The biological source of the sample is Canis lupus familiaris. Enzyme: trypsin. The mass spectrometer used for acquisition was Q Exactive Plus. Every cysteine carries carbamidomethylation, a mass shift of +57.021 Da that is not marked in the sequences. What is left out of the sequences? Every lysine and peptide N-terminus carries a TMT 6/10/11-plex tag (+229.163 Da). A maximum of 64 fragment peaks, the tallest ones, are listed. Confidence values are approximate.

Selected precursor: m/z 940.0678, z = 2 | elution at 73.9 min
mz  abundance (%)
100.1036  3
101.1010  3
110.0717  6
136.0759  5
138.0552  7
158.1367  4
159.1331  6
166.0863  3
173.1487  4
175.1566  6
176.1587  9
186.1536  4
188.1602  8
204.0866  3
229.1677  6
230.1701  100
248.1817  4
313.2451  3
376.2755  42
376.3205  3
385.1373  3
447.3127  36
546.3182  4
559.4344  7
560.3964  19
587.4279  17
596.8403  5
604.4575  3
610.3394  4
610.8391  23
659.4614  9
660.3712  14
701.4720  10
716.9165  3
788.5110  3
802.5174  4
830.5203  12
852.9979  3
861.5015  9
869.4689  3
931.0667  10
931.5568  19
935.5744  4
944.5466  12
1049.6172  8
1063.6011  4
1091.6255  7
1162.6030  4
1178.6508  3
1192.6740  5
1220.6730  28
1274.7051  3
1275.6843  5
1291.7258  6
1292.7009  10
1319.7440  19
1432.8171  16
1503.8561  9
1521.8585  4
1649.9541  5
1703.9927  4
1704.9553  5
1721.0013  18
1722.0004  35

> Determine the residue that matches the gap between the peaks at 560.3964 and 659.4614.
For a gap of 99.0650, the match is valine (V), with residue mass 99.0684.

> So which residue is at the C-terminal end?
Lysine, i.e. K.

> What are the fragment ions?
230.1701 whole tag, 376.2755 y1, 447.3127 y2, 546.3182 b5++, 559.4344 a1, 560.3964 y3, 587.4279 b1, 610.8391 b6++, 659.4614 y4, 660.3712 b7++, 701.4720 b2, 716.9165 b8++, 788.5110 y5, 802.5174 a3, 830.5203 b3, 931.0667 precursor-H2O++, 931.5568 precursor-NH3++, 935.5744 y6, 944.5466 b4, 1049.6172 y7, 1091.6255 b5, 1178.6508 y8, 1192.6740 a6, 1220.6730 b6, 1274.7051 y9-H2O, 1275.6843 y9-NH3, 1292.7009 y9, 1319.7440 b7, 1432.8171 b8, 1503.8561 b9

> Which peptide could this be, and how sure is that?
- KNENFEVIAK	confident

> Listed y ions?
y1, y2, y3, y4, y5, y6, y7, y8 and y9.

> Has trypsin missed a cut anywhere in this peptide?
1, namely after K1.

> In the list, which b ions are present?
b1, b2, b3, b4, b5, b6, b7, b8 and b9.